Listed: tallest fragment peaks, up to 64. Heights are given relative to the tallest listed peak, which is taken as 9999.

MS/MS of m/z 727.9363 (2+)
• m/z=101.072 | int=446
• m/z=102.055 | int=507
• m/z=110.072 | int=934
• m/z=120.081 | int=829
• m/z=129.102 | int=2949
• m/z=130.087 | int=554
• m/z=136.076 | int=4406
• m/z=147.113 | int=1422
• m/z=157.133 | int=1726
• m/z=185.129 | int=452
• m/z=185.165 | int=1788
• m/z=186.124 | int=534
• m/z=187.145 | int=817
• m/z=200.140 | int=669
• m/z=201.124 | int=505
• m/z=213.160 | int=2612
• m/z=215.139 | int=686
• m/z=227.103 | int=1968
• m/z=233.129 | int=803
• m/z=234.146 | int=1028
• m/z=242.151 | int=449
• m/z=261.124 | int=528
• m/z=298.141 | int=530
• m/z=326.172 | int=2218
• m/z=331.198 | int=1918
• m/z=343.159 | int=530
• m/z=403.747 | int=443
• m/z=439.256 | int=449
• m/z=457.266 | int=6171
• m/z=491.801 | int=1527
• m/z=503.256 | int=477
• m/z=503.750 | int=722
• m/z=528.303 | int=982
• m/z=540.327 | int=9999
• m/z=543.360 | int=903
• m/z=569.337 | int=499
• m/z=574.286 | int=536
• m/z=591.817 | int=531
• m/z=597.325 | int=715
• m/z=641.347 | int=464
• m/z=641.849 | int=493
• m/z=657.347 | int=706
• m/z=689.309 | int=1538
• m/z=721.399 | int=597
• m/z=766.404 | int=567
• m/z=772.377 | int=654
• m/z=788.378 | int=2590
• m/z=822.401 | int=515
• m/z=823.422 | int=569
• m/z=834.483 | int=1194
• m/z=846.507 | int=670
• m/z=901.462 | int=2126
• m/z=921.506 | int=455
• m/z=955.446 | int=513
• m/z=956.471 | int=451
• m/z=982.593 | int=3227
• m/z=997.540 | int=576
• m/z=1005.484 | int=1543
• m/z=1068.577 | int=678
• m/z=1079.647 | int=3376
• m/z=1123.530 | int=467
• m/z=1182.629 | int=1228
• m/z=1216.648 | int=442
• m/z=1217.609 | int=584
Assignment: VLYPPTIQPVLSK, near certain
Formula: C70H115N15O18
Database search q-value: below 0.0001
From protein: Aspartate kinase (Celly_2410, F0RHG1)
Taxon: Cellulophaga lytica
Observed mass: 1453.858 Da
Order not fixed by the main ion series: V1-L2, P5-L11
Ion assignments: 540.327 y10^2, 136.076 imm Y, 1079.647 y10, 982.593 y9, 129.102 y1-H2O, 213.160 b2, 185.165 a2, 491.801 y9^2, 147.113 y1, 234.146 y2, 130.087 y1-NH3, 101.072 imm Q
Likely interfering peptide: TLQLHQIYANVLVDNEPSK (3+, m/z 728.06): 215.139 b2, 331.198 y3, 574.286 y5, 689.309 y6, 721.399 b6, 788.378 y7, 834.483 b7, 901.462 y8, 1182.629 b10

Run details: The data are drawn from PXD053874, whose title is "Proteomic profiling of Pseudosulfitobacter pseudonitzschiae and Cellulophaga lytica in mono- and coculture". Species in the dataset: Cellulophaga lytica and Pseudosulfitobacter pseudonitzschiae. Sample conditions: material: cells from agar colonies; medium: RMAR agar (1.2% agar). Protease for the digest: trypsin. Mass spectrometer: Orbitrap Exploris 480. Fragmentation method: HCD.